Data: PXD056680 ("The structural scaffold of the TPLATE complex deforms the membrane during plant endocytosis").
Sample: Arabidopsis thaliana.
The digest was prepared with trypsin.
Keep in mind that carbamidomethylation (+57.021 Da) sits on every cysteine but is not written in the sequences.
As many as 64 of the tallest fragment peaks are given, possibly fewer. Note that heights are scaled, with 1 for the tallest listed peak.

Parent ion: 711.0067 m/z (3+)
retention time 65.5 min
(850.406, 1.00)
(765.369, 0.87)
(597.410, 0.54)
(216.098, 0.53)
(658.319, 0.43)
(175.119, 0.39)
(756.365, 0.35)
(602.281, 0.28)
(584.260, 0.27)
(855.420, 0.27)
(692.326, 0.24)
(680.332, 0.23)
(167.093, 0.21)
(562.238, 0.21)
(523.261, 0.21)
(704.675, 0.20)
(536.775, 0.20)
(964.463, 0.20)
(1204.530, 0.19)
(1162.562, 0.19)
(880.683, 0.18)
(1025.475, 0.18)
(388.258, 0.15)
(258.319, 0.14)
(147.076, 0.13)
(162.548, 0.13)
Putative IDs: {"SQVTGEPGVGGPTNPTESFNR": "90%"}
Modifications: none; Monoisotopic mass: 2129.9978 Da; Matched intensity: 50%; Cleavages seen: 7 of 20; Precursor neutral mass: 2129.998 Da; Order not fixed by the main ion series: S1-Q2, V3-E6, P7-V9, P12-N14, P15-E17, S18-N20
Fragment annotation: 175.12 y1+; 216.10 b2+; 523.26 y4+; 584.26 b6-H2O+; 602.28 b6+; 765.37 y15++; 850.41 y7+; 855.42 b9+; 1162.56 y10+